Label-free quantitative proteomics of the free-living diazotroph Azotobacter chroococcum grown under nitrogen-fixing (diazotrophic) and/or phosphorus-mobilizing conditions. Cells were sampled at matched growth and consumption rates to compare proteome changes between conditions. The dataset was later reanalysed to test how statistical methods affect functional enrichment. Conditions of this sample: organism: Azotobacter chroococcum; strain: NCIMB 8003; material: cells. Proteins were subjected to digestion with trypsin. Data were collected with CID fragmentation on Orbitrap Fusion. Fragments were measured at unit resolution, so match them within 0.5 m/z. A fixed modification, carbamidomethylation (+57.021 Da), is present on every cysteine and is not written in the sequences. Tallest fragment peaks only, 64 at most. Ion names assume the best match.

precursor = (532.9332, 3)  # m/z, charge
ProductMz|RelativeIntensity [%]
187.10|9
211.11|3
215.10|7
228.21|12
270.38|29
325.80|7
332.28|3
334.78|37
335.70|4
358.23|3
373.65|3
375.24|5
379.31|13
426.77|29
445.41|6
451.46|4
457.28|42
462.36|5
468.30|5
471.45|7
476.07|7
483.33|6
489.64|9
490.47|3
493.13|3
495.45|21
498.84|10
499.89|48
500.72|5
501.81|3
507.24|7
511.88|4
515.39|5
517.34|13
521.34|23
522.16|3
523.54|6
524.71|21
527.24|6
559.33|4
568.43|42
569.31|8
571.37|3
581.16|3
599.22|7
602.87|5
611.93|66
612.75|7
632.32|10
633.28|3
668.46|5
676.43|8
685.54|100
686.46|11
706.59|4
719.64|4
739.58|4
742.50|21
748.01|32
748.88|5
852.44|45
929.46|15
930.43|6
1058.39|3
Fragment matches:
b2-17 211.11
b2 228.21
y4^2 270.38
y5^2 334.78
b3-17 358.23
b3 375.24
y10^3 379.31
y12^3 457.28
y8^2 471.45
y13^3 495.45
y9^2 499.89
y4-18 or b10-17^2 521.34
y10^2 568.43
b5 599.22
y11^2 611.93
y5 668.46
y12^2 685.54
y13^2 742.50
b9 929.46
b9+i 930.43
b10 1058.39
Sequences that fit: {"LNFSHGSADEHRAR": 0.99}
Mods: none; Formula: C66H101N25O22; Calculated monoisotopic mass: 1595.7553 Da; Precursor mass error: +14.1 ppm; Share of listed intensity explained: 59%; Bonds covered: 8 of 13; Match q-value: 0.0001; Residues whose order the peaks leave open: S7-D9, H11-R14